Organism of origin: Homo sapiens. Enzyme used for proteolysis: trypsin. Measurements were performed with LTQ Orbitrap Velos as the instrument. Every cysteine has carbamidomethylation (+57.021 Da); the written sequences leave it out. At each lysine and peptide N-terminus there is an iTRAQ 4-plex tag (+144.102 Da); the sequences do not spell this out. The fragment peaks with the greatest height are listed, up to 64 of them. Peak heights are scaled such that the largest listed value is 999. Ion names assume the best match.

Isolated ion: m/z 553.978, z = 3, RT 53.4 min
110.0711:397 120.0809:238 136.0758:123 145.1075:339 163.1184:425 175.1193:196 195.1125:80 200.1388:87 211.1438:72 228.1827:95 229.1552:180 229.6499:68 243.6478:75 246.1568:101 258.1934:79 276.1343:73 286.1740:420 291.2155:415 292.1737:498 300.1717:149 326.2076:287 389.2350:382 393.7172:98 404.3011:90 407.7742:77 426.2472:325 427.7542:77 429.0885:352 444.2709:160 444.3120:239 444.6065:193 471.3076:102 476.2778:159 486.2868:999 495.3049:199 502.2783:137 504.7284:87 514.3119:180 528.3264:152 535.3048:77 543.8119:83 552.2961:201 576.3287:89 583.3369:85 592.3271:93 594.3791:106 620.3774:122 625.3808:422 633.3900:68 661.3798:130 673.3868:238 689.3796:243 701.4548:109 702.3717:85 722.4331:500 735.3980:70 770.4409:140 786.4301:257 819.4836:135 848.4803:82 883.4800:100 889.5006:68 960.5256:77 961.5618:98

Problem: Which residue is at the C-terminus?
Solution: Lysine [K].

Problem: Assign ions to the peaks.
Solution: 145.11 = cleaved tag | 258.19 = b1 | 291.22 = y1 | 389.24 = b2 | 393.72 = y6(2+) | 471.31 = y3-64 | 486.29 = b3 | 528.33 = y4-64 | 535.30 = y3 | 583.34 = b4 | 592.33 = y4 | 625.38 = y5-64 | 689.38 = y5 | 722.43 = y6-64 | 786.43 = y6 | 819.48 = y7-64 | 883.48 = y7

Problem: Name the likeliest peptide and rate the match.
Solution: LMPPPPPPPGPM[+15.9949]K - high, 99%

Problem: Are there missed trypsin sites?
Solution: None were missed.

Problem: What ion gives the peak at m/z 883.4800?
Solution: The ion observed at m/z 883.4800 is y7. It represents the last 7 residues (PPPGPMK), charge 1+.

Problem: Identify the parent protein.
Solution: Transcription initiation factor TFIID subunit 1-like (TAF1L, Q8IZX4), residues 154 to 166; the same sequence is also encoded elsewhere (other genes: 1).